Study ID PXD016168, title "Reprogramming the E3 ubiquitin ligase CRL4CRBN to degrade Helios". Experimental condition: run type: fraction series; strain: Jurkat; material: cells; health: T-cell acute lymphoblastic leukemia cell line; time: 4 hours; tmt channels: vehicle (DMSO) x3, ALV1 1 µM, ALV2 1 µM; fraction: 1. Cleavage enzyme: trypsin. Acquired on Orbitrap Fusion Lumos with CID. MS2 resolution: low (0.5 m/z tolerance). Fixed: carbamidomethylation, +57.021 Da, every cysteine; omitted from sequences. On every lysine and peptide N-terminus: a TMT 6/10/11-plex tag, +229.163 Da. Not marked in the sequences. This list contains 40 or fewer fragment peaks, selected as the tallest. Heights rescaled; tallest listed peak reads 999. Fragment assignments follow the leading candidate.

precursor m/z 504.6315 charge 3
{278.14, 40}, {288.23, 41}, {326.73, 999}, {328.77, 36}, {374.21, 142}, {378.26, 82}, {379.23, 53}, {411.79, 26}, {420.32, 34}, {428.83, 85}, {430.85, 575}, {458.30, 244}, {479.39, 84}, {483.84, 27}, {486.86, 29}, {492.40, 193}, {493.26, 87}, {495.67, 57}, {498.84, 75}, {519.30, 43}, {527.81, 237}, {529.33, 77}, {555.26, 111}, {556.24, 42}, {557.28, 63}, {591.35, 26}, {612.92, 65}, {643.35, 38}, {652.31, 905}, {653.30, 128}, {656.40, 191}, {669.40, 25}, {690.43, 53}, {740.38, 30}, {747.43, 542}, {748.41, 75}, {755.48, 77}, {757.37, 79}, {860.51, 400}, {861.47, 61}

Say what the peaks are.
326.73 [y6²⁺], 652.31 [y6], 430.85 [b6²⁺], 747.43 [b5], 860.51 [b6], 458.30 [y4], 527.81 [b8²⁺], 374.21 [y7-H2O²⁺ or b5²⁺], 653.30 [y6 isotope], 555.26 [y5], 479.39 [b7²⁺], 861.47 [b6 isotope], 690.43 [b4], 556.24 [y5 isotope], 278.14 [y5²⁺], 411.79 [y8²⁺], 669.40 [b11²⁺]

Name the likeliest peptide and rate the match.
TLFVGLPPPADR (prob. 99%)

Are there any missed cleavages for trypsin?
None present.

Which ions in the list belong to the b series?
b4, b5, b6, b7, b8 and b11.